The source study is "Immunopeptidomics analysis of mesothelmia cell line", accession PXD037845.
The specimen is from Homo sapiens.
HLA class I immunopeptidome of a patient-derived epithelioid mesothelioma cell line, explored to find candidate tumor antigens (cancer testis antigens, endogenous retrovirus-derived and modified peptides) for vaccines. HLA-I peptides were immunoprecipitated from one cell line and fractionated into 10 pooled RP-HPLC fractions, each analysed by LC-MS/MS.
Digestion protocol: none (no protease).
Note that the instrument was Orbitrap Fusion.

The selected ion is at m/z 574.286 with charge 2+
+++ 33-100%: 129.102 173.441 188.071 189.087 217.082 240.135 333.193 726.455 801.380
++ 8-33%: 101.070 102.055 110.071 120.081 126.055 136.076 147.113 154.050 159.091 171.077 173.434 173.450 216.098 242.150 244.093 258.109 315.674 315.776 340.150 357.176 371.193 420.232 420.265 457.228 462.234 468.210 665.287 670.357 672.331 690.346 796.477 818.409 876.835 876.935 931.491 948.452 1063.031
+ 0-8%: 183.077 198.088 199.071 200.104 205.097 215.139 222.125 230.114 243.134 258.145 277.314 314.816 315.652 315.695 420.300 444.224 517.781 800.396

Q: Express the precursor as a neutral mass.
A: By the relation M = (m/z − 1.00728) × 2, M is 1146.557 Da.

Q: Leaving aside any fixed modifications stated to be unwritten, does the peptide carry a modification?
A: No.

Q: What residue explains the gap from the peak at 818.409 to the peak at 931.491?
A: Gap 113.082: leucine or isoleucine (L/I), residue mass 113.084.

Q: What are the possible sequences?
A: SELQEVEKW
ID confidence: very high
Alternatives: none

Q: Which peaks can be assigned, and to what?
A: y1 at 205.097; y2 at 333.193; y3 at 462.234; y5 at 690.346; y6 at 818.409; y7 at 931.491; b2 at 217.082; y3-18 at 444.224; y5-18 at 672.331; y6-18 at 800.396; y6-17 at 801.380; b2-18 at 199.071; a2 at 189.087; internal QEV at 357.176; internal ELQ at 371.193; imm Q at 101.070; imm E at 102.055; imm W at 159.091

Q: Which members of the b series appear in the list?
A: b2.